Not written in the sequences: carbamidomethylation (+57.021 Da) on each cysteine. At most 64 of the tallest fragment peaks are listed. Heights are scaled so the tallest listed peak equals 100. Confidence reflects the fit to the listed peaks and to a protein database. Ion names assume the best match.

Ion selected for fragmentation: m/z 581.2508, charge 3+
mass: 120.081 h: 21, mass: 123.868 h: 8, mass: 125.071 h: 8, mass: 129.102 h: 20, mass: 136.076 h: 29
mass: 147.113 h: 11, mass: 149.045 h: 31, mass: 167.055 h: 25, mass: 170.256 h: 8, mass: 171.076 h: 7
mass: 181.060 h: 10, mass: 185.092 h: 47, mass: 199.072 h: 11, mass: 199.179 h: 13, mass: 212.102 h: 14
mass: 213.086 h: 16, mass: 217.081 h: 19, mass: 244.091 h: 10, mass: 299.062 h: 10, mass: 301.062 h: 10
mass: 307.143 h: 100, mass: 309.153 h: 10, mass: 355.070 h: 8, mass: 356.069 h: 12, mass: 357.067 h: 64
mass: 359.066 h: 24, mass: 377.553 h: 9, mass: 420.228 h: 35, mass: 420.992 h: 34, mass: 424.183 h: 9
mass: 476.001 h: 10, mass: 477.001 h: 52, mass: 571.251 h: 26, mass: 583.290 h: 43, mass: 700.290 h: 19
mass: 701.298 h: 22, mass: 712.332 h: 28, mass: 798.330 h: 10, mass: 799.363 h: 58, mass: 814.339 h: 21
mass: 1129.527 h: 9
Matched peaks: {"y1+": 147.113, "y2+": 307.143, "y3+": 420.228, "y4+": 583.290, "y5+": 712.332, "y6+": 799.363, "b2+": 213.086, "b4+": 424.183, "b5+": 571.251, "b6+": 700.290, "b7+": 814.339, "y1-H2O+": 129.102, "a2+": 185.092, "int(ES-H2O)": 199.072, "int(PN)": 212.102, "int(ES)": 217.081, "int(EN)": 244.091, "int(PPN)": 309.153, "imm F": 120.081, "imm Y": 136.076}
Putative peptide: DPPNFENESEYLCK
Confidence in the match: 0.99
Precursor mass error: +0.3 ppm | Intensity explained: 59% | From protein: T9SS type B sorting domain-containing protein (Fjoh_4934, A5FA40) | Position in protein: 548-561 | Organism: Flavobacterium johnsoniae | Peptide ends: one end was not made by the enzyme | Residues the ladder does not order: D1-P2, P3-N4

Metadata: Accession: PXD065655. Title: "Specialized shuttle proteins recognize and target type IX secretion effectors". Species of origin: Flavobacterium johnsoniae. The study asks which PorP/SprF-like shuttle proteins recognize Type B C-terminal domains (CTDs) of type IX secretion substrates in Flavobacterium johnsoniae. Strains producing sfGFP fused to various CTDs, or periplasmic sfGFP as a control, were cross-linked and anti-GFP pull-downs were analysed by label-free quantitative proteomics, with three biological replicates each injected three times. The sample: strain: CJ1827 (streptomycin-resistant derivative of ATCC 17061); material: cell lysate; medium: Casitone Yeast Extract (CYE); extract: anti-GFP co-immunoprecipitation after DSSO cross-linking. The digest was prepared with trypsin. For these measurements the instrument was Q Exactive Plus. These are deconvoluted peaks, so an ion of higher charge, the precursor included, can appear at its 1+ m/z.